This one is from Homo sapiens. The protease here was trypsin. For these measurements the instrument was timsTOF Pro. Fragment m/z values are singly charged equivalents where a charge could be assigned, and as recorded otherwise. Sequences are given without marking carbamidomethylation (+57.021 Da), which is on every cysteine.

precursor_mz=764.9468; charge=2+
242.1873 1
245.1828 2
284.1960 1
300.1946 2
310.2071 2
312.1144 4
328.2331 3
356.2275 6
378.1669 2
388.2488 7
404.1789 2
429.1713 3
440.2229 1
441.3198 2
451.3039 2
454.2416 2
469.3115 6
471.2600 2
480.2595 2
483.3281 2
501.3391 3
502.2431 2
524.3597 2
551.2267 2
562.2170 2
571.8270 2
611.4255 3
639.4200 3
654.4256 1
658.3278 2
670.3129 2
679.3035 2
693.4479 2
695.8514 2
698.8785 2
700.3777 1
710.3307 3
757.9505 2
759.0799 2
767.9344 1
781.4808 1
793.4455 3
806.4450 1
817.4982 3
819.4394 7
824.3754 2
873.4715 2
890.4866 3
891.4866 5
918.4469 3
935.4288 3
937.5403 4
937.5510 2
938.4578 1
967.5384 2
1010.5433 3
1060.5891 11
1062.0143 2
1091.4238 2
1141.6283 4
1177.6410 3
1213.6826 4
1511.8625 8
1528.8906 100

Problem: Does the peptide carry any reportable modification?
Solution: No, nothing to report.

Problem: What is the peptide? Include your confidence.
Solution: KGGLIGLAACSIALGK, probability 0.99

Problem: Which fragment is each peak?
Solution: GLI internal (284.1960) | y_3-NH3 (300.1946) | a_4 (328.2331) | b_4 (356.2275) | y_4 (388.2488) | a_5 (441.3198) | b_5-H2O (451.3039) | b_5 (469.3115) | b_10(2+) (471.2600) | y_5 (501.3391) | a_7 (611.4255) | b_7 (639.4200) | b_9 (781.4808) | y_8 (819.4394) | y_9 (890.4866) | b_11-H2O (1010.5433) | y_11 (1060.5891) | b_12 (1141.6283) | p (1528.8906)

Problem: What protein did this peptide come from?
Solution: Protein VAC14 homolog (VAC14, Q08AM6), residues 70 to 85.

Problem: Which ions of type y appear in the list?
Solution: y4, y5, y8, y9 and y11.

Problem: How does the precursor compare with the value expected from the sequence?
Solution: The calculated m/z comes out at 764.9476, for an error of -1.1 ppm.

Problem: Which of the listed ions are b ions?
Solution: b4, b5, b7, b9, b10 and b12.